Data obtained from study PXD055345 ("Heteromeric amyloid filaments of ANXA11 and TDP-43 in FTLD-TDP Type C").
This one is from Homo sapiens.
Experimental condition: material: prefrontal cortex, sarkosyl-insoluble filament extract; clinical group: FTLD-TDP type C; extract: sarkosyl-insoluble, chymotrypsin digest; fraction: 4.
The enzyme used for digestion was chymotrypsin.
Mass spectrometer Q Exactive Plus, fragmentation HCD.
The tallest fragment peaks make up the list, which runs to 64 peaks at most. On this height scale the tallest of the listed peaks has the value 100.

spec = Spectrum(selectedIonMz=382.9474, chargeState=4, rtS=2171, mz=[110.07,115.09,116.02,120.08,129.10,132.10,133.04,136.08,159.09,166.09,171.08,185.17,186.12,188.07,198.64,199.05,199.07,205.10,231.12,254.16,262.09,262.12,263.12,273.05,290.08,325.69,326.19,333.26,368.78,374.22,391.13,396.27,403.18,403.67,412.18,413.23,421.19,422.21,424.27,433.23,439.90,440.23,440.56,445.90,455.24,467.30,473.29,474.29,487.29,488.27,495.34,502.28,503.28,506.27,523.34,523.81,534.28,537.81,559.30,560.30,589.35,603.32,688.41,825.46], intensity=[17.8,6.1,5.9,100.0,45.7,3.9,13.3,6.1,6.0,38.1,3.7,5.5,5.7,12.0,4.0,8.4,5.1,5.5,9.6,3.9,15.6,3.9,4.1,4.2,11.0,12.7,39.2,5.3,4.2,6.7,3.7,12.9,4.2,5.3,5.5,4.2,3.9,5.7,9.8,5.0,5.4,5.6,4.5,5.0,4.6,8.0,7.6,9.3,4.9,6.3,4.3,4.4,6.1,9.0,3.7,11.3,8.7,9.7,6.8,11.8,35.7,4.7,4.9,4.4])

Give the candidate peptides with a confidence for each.
C[+57.0215]ETGAGKHVPRAVF
Chance of being right: 0.99

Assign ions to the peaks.
166.09,y(1)+
589.35,y(5)+
688.41,y(6)+
825.46,y(7)+
290.08,b(2)+
391.13,b(3)+
421.19,b(8)++
422.21,b(12)+++
455.24,b(13)+++
412.18,b(8)-H2O++
133.04,a(1)+
262.09,a(2)+
186.12,int GK
254.16,int PR
424.27,int VPRA
110.07,Imm-H
120.08,Imm-F

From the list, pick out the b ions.
b2, b3, b8, b12 and b13.

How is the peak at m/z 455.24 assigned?
The signal at m/z 455.24 is annotated b(13)+++: the first 13 residues (CETGAGKHVPRAV), charge 3+.

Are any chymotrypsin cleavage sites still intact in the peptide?
None present.

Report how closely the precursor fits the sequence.
Theory gives m/z 382.9477; the error is then -0.7 ppm.